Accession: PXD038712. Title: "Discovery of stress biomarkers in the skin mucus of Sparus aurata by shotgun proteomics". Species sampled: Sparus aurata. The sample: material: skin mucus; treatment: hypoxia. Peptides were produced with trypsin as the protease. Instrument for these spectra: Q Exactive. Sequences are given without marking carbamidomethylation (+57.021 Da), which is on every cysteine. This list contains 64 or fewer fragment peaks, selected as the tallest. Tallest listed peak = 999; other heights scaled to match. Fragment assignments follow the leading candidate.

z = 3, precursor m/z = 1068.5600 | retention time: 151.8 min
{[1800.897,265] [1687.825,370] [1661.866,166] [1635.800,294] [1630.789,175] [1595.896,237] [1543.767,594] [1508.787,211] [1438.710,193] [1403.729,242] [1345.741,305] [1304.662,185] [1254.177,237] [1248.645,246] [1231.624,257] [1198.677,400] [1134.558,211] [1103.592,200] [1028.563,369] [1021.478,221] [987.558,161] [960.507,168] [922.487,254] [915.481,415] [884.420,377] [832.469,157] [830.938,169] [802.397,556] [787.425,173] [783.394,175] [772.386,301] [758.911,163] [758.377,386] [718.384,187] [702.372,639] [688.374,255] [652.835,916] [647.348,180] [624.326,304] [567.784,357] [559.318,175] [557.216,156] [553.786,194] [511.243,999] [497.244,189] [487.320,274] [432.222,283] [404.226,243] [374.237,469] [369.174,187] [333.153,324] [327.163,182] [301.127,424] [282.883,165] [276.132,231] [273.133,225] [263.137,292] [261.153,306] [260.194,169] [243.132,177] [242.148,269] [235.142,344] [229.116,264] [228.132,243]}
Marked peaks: internal LN (228.13) | internal LD (229.12) | internal QL (242.15) | y2 (260.19) | a2 (273.13) | b2 (301.13) | y3 (374.24) | y4 (487.32) | b8^2 (511.24) | internal PSQED (557.22) | b9^2 (567.78) | b10^2 (624.33) | b11^2 (652.84) | b12^2 (702.37) | b13^2 (758.91) | y13^2 (772.39) | b14^2 (787.43) | b15^2 (830.94) | b7 (884.42) | y8 (987.56) | b8 (1021.48) | b9 (1134.56) | y10 (1231.62) | b11 (1304.66) | b12 (1403.73) | y13 (1543.77) | y14 (1630.79) | y15 (1687.83) | y16 (1800.90)
Matches:
  HYLDQLNHILGVLGSPSQEDLNCIINLK - firm, 99%
Modified residues: only the fixed ones | Chemical formula: C141H227N39O44S | Theoretical neutral mass: 3202.6445 Da | Error: +4.3 ppm | Protein match: Mitogen-activated protein kinase (MAPK3, A0A671UCI2) | Protein's organism: Sparus aurata | Observed mass: 3202.658 Da | Residues the ladder does not order: H1-Y2, L3-N7, P16-Q18, E19-D20, L21-I24, L27-K28